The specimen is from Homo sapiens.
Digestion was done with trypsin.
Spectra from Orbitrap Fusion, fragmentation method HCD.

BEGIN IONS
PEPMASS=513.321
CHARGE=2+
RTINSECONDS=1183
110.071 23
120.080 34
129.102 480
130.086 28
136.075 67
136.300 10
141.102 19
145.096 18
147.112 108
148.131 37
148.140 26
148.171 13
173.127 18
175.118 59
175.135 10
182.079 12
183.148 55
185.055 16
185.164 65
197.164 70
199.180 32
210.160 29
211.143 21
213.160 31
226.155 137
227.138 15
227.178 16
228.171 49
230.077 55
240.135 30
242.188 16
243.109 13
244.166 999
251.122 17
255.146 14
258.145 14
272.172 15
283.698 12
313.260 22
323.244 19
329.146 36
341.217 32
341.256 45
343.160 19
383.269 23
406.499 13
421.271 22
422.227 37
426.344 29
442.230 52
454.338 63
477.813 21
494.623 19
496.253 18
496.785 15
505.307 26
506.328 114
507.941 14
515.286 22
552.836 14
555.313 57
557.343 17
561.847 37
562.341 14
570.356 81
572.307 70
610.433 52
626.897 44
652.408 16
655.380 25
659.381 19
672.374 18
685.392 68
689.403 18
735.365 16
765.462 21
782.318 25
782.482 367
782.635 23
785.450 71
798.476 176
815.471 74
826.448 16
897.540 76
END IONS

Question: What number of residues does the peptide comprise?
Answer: The peptide has 10 residues.

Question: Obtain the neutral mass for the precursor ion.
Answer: The m/z less the proton mass (1.00728), all multiplied by 2, is 1024.627 Da.

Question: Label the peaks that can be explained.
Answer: [(147.112, "y(1) +K"), (244.166, "y(2) +P"), (515.286, "y(5) +VGD"), (258.145, "y(5) 2+"), (572.307, "y(6) +G"), (685.392, "y(7) +L"), (798.476, "y(8) +L"), (897.540, "y(9) +V"), (228.171, "b(2) +KV"), (341.256, "b(3) +L"), (454.338, "b(4) +L"), (610.433, "b(6) +GV"), (782.482, "b(8) +GD"), (129.102, "y(1)-H2O"), (130.086, "y(1)-NH3"), (226.155, "y(2)-H2O"), (227.138, "y(2)-NH3"), (210.160, "b(2)-H2O"), (211.143, "b(2)-NH3"), (323.244, "b(3)-H2O"), (765.462, "b(8)-NH3"), (313.260, "a(3)"), (426.344, "a(4)"), (185.164, "int. VL-CO"), (199.180, "int. LL-CO"), (213.160, "int. VL"), (227.178, "int. LL"), (329.146, "int. GVGD"), (383.269, "int. VLLG")]

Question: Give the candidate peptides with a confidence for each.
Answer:
* KVLLGVGDPK | 0.99

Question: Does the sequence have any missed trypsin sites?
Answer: 1, C-terminal to K1.

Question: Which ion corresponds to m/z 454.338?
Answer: The identity of the m/z 454.338 peak is b(4): the first 4 residues (KVLL), charge 1+.

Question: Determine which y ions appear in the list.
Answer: y1, y2, y5, y6, y7, y8 and y9.

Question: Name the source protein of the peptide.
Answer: Nucleolar protein 56 (NOP56, O00567), residues 90 to 99.